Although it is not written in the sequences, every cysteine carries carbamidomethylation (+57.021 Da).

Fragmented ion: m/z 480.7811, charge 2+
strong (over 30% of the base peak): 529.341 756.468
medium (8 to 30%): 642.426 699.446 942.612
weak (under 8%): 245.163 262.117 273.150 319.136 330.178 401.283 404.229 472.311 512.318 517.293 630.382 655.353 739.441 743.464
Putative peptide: GFGGIGAILR [high]
Modifications: none; Source protein: eRF1/Pelota-like N-terminal domain-containing protein (PDIGIT_LOCUS6373, A0A9W4XLW6); Measured neutral mass: 959.548 Da; Stretches of unproven order: G1-F2, G6-A7, I8-R10
Peak identities:
401.283 → y3
529.341 → y5
642.426 → y6
699.446 → y7
756.468 → y8
262.117 → b3
319.136 → b4
512.318 → y5-NH3
739.441 → y8-NH3
655.353 → b8-H2O

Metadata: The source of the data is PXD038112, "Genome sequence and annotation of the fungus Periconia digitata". organism=Periconia digitata. The sample: strain: Y3 (CNCM I-4278); material: mycelium. Digestion: trypsin. Instrument | timsTOF Pro.